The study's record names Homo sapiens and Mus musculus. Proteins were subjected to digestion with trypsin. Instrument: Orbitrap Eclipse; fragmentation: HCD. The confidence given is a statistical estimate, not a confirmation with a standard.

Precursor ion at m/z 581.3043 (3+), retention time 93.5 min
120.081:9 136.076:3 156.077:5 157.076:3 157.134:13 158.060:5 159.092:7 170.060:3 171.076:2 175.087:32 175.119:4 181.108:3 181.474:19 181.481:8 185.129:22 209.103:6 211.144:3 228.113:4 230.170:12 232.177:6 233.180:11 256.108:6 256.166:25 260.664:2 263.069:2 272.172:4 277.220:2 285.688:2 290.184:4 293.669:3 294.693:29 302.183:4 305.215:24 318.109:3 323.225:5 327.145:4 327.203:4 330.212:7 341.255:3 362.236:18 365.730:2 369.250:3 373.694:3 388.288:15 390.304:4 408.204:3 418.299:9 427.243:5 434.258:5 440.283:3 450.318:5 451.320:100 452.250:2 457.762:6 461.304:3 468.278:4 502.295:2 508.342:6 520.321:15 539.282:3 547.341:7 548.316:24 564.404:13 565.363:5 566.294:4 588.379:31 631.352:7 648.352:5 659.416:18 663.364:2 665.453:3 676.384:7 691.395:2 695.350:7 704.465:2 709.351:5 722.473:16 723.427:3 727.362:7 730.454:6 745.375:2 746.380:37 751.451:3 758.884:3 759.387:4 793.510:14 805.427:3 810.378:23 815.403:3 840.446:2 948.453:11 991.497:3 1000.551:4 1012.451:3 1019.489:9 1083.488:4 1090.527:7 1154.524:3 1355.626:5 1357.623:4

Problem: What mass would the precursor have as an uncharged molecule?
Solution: Using (m/z − 1.00728) × 3, the mass is 1740.891 Da.

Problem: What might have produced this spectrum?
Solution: (tmtpro)-GWM(ox)DW(ox)AAHK(tmtpro)
Confidence: 90%

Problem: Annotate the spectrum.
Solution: y1 = 451.320, y2 = 588.379, y2++ = 294.693, y3 = 659.416, y3++ = 330.212, y4 = 730.454, y4++ = 365.730, b1 = 362.236, b2 = 548.316, b3 = 695.350, b4 = 810.378, b5 = 1012.451, b6 = 1083.488, b7 = 1154.524, b3-CH4SO = 631.352, b4-CH4SO = 746.380, b5-CH4SO = 948.453, b6-CH4SO = 1019.489, b7-CH4SO = 1090.527, a2 = 520.321, imm W = 159.092, cleaved tag = 305.215

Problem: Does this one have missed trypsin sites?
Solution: No, none.

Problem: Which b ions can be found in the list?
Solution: b1, b2, b3, b4, b5, b6 and b7.